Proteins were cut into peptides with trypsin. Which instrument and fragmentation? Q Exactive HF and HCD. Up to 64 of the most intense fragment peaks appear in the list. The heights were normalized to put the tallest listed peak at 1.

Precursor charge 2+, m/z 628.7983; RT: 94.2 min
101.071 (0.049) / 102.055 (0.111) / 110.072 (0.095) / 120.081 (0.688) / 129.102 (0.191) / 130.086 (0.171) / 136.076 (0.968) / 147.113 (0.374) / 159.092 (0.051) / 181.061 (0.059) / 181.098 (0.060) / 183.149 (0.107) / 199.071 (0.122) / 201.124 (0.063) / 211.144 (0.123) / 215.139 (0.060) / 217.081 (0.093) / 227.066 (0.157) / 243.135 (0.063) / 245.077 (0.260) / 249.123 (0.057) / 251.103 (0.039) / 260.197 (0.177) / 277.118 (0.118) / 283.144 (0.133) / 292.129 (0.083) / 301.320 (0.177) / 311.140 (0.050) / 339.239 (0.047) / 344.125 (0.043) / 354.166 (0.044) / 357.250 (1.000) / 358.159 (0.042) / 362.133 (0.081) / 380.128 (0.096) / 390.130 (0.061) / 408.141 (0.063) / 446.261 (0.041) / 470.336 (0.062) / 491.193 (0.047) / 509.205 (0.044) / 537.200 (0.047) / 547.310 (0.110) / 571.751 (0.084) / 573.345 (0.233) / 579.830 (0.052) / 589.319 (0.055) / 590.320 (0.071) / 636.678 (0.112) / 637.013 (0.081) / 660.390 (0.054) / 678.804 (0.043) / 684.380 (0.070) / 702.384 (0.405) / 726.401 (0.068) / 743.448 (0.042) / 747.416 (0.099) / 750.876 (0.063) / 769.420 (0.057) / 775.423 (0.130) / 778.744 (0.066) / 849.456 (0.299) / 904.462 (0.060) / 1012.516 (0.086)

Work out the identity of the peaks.
y_1 +K 147.113
y_2 +L 260.197
y_3 +P 357.250
y_4 +I 470.336
y_5 +C 573.345
y_6 +E 702.384
y_7 +F 849.456
y_8 +Y 1012.516
b_2 +ED 245.077
b_3 +Y 408.141
y_1-H2O 129.102
y_1-NH3 130.086
y_3-H2O 339.239
y_6-H2O 684.380
b_2-H2O 227.066
b_3-H2O 390.130
b_4-H2O 537.200
a_1 102.055
a_2 217.081
internal-IP-CO 183.149
internal-IP 211.144
internal-FE-CO 249.123
internal-FE 277.118
internal-YF-CO 283.144
internal-YF 311.140
internal-FEC 380.128
imm(F) 120.081
imm(Y) 136.076

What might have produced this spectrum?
{"EDYFECIPLK": "almost certain"}

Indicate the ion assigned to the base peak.
The peak at m/z 357.250 belongs to y_3, i.e. the last 3 residues (PLK), charge 1+.